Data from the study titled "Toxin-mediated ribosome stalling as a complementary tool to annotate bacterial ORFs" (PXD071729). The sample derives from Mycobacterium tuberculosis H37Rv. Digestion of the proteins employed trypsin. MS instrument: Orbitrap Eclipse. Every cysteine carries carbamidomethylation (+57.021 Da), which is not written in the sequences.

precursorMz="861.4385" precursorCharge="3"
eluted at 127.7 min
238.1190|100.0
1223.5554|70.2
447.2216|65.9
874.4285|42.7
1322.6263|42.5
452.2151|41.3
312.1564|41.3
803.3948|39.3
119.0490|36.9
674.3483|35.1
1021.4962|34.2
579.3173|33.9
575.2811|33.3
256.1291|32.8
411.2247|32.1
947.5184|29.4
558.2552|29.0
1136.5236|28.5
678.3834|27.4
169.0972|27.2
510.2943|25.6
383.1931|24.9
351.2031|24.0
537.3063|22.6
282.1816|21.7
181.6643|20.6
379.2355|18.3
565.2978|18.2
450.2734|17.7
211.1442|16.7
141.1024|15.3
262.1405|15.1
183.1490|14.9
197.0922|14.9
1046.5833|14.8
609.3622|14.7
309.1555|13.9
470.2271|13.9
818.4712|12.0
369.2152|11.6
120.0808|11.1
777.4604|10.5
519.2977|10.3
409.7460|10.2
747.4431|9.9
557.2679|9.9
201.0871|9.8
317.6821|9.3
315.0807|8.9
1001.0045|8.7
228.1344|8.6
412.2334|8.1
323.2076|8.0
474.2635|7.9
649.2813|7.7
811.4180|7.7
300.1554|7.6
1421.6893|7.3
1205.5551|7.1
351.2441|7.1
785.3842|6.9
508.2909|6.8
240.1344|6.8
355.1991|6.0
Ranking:
- (ac)-TAPASLPAPLAEVVSDFAEVQGQDK	secure
Calculated mass: 2581.2912 Da; Precursor mass error: +1.0 ppm; Intensity explained: 78%; Backbone bonds with an ion: 14 of 24; Organism: Mycobacterium tuberculosis; Order not fixed by the main ion series: T1-P3, L6-E12, G22-Q23, D24-K25
Annotation:
imm F 120.0808
int. AP-CO 141.1024
int. AP 169.0972
int. LP-CO 183.1490
b2-H2O 197.0922
int. AE 201.0871
int. LP 211.1442
int. VQ 228.1344
int. PAS-H2O 238.1190
int. APA 240.1344
int. PAS 256.1291
y2 262.1405
int. LPA 282.1816
int. AEV 300.1554
b3 312.1564
a4 355.1991
int. PASL 369.2152
int. LPAP 379.2355
b4 383.1931
int. PLAE 411.2247
y4 447.2216
int. PAPLA 450.2734
b5-H2O 452.2151
b5 470.2271
int. PLAEV 510.2943
int. PASLPA 537.3063
y5-H2O 557.2679
y5-NH3 558.2552
b6-H2O 565.2978
y5 575.2811
int. PAPLAE 579.3173
int. PLAEVV 609.3622
y6 674.3483
y7-H2O 785.3842
y7 803.3948
y8 874.4285
y9 1021.4962
y10 1136.5236
y11-H2O 1205.5551
y11 1223.5554
y12 1322.6263
y13 1421.6893